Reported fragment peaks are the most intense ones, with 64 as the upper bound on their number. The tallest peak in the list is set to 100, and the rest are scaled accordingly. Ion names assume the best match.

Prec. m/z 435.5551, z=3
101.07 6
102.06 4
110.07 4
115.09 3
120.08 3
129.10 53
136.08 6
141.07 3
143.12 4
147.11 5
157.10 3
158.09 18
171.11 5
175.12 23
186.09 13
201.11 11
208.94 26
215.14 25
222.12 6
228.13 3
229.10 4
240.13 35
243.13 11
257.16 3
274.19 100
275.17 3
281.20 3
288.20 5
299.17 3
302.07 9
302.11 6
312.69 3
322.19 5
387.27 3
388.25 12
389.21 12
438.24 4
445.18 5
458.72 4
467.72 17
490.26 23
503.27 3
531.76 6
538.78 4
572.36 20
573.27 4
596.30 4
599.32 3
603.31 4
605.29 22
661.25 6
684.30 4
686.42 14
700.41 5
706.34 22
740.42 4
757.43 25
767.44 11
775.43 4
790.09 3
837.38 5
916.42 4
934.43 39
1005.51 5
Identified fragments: 175.12 y1+, 274.19 y2+, 389.21 y3+, 490.26 y4+, 605.29 y5+, 706.34 y6+, 837.38 y7+, 934.43 y8+, 467.72 y8++, 531.76 y9++, 596.30 y10++, 243.13 b2+, 599.32 b5+, 158.09 y1-NH3+, 257.16 y2-NH3+, 916.42 y8-H2O+, 215.14 a2+, 201.11 int(PM-CO), 229.10 int(PM), 445.18 int(PMTD), 661.25 int(PMTDTD), 102.06 imm. E
Rank 1: LEKPMTDTDVR (0.99)
Formula: C54H93N15O20S
Calculated mass: 1303.6442 Da
Mass error: -0.6 ppm
Matched intensity: 51%
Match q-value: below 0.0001
Protein: MerR family transcriptional regulator (BSQ49_07690, A0A3Q8CT41)

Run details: Sample conditions: organism: Liquorilactobacillus hordei; strain: TMW 1.1822; material: whole culture cells; treatment: none (single culture); time: 10 hour; medium: water kefir medium. Proteolysis: trypsin. The measurements used Q Exactive HF as the mass spectrometer and HCD for fragmentation.